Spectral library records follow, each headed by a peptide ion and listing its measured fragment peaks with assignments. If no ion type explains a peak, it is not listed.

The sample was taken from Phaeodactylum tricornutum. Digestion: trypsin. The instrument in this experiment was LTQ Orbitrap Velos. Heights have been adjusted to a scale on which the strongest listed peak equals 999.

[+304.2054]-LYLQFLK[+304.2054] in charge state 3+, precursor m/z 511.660
101.071 (158) <immonium Q>
136.075 (276) <immonium Y>
242.150 (69) <int. LQ>
249.160 (31) <int. YL-CO>
277.155 (32) <int. YL>
282.702 (60) <y2++>
305.210 (122) <whole tag>
347.724 (71) <y3-NH3++>
390.298 (54) <a1>
418.294 (598) <b1>
451.315 (901) <y1>
553.364 (127) <a2>
564.398 (480) <y2>
581.357 (999) <b2>
666.447 (49) <a3>
694.440 (420) <b3>
711.467 (394) <y3>
822.500 (556) <b4>
839.523 (51) <y4>
941.573 (39) <a5>
969.564 (92) <b5>
Chance of being right: 0.99

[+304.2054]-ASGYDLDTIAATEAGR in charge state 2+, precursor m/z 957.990
112.087 (114) <immonium R-NH3>
136.076 (130) <immonium Y>
158.092 (189) <y1-NH3>
175.119 (500) <y1>
215.113 (87) <y2-NH3>
231.098 (65) <int. TE>
232.140 (81) <y2>
286.151 (178) <y3-NH3>
303.177 (492) <y3>
305.210 (166) <whole tag>
330.167 (58) <int. LDT>
348.251 (112) <a1>
373.171 (53) <int. AATE>
376.247 (815) <b1>
423.148 (70) <int. SGYD>
432.221 (103) <y4>
435.285 (54) <a2>
445.270 (83) <b2-H2O>
463.279 (170) <b2>
502.293 (60) <b3-H2O>
520.300 (142) <b3>
533.272 (137) <y5>
604.303 (177) <y6>
655.366 (117) <a4>
675.341 (351) <y7>
683.363 (104) <b4>
788.426 (142) <y8>
798.390 (413) <b5>
889.473 (999) <y9>
911.464 (68) <b6>
1004.497 (184) <y10>
1026.500 (226) <b7>
1109.539 (116) <b8-H2O>
1117.583 (567) <y11>
1127.553 (173) <b8>
1215.598 (56) <y12-NH3>
1232.608 (156) <y12>
1395.685 (76) <y13>
1452.698 (189) <y14>
1539.732 (351) <y15>
Chance of being right: 0.99

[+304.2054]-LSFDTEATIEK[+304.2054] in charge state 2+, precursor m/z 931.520
102.055 (44) <immonium E>
217.082 (43) <int. DT>
231.098 (64) <int. TE>
302.134 (61) <int. TEA>
350.133 (64) <int. SFD>
390.298 (196) <a1>
418.293 (999) <b1>
451.316 (501) <y1>
477.331 (84) <a2>
487.316 (185) <b2-H2O>
505.326 (322) <b2>
562.342 (46) <y2-H2O>
580.357 (268) <y2>
624.398 (92) <a3>
634.386 (84) <b3-H2O>
652.395 (108) <b3>
693.440 (134) <y3>
767.421 (589) <b4>
794.488 (123) <y4>
850.464 (71) <b5-H2O>
865.520 (97) <y5>
868.466 (150) <b5>
979.505 (64) <b6-H2O>
997.509 (317) <b6>
1068.551 (215) <b7>
1095.604 (63) <y7>
1151.588 (203) <b8-H2O>
1169.597 (155) <b8>
1411.734 (46) <b10>
1444.747 (61) <y10>
Chance of being right: 0.99

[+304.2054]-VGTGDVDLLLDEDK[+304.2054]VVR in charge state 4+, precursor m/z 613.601
175.119 (104) <y1>
305.210 (104) <whole tag>
331.125 (58) <int. GTGD>
403.279 (91) <y4++>
404.278 (247) <b1>
461.298 (96) <b2>
525.315 (168) <y6++>
562.349 (74) <b3>
582.831 (470) <y7++>
639.371 (999) <y8++>
695.913 (705) <y9++>
734.396 (400) <b5>
752.456 (257) <y10++>
809.968 (486) <y11++>
833.465 (44) <b6>
859.498 (55) <y12++>
860.003 (70) <y12++ iso1>
930.480 (56) <b7-H2O>
948.491 (517) <b7>
1061.577 (213) <b8>
Chance of being right: 0.99

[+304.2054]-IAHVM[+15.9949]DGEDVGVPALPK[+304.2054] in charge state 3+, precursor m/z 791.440
169.097 (34) <int. PA>
282.182 (67) <int. PAL>
415.274 (357) <y5++>
418.295 (21) <b1>
451.316 (101) <y1>
464.804 (29) <y6++>
548.367 (352) <y2>
587.293 (50) <b8++>
644.810 (227) <b9++>
661.448 (45) <y3>
694.344 (218) <b10++>
722.854 (999) <b11++>
725.457 (21) <b4>
732.496 (43) <y4>
772.389 (877) <b12++>
785.763 (30) <precursor-NH3+++>
829.543 (968) <y5>
856.435 (72) <b14++>
912.977 (70) <b15++>
985.633 (104) <y7>
1444.716 (29) <b11>
1543.770 (219) <b12>
Chance of being right: 0.99